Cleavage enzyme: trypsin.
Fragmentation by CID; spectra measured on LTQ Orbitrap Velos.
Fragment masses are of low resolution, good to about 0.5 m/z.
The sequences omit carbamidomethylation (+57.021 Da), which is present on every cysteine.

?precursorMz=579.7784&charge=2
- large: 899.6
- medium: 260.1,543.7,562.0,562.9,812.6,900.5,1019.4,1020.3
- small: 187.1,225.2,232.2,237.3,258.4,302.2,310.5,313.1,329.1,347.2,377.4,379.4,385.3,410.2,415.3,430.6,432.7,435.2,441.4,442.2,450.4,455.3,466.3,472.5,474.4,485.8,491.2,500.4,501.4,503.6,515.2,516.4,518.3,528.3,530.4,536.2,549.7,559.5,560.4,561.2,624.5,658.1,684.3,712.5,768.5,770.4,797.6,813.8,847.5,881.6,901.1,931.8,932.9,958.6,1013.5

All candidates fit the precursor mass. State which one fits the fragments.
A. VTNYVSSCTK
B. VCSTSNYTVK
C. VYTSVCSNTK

Answer: B

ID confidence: highly likely, 95%
Explained peaks:
mz,ion
624.5,y5+
899.6,y8+
260.1,b2+
232.2,a2+
812.6,y7+ or b7+
900.5,y8+ iso1